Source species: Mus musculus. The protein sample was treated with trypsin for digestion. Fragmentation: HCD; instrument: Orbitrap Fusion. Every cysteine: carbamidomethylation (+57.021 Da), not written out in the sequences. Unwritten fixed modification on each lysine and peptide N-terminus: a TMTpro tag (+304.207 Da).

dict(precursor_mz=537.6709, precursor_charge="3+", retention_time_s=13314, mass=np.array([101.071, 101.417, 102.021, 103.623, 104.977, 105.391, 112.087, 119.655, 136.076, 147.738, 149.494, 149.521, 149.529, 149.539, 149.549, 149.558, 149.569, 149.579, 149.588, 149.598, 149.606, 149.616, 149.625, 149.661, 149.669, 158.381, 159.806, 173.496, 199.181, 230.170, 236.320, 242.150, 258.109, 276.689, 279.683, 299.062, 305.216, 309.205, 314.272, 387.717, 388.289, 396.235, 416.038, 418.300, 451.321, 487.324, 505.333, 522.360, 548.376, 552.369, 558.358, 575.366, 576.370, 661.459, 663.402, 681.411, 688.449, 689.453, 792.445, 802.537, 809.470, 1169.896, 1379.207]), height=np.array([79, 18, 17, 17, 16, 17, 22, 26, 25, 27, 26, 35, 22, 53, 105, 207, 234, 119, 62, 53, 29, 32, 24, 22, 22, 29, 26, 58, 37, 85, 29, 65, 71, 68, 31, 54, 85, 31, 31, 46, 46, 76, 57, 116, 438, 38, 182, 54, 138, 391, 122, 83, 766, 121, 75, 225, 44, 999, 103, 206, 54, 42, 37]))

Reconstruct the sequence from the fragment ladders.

Since the precursor at m/z 537.6709 has charge 3+, its neutral mass is 1609.991 Da.

y ions in order from the C-terminus, measured from water plus a proton (19.018):
y1 451.321: +432.303 = K(+304.21)
y2 552.369: +101.048 = T
y3 681.411: +129.042 = E
y4 809.470: +128.059 = Q
Subtract the last y ion from the whole peptide (MH+): 801.53 = unidentified residues

The b ladder begins at 1.007 (a proton) and is read from the N-terminus:
b1 418.300: +417.293 = L/I with the terminal +304.21
b2 505.333: +87.033 = S
b3 576.370: +71.037 = A
b4 689.453: +113.083 = L/I
b5 802.537: +113.084 = L/I

Calculated mass 1609.990 Da; matched peptide LSALLQETK. The ladders do not distinguish L from I.

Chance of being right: 99%
Explained peaks: 101.071 imm. Q; 242.150 int LQ; 258.109 int QE; 276.689 y_2^2; 305.216 intact tag; 396.235 y_4-H2O^2; 418.300 b_1; 451.321 y_1; 487.324 b_2-H2O; 505.333 b_2; 548.376 a_3; 552.369 y_2; 558.358 b_3-H2O; 576.370 b_3; 661.459 a_4; 663.402 y_3-H2O; 681.411 y_3; 689.453 b_4; 792.445 y_4-NH3; 802.537 b_5; 809.470 y_4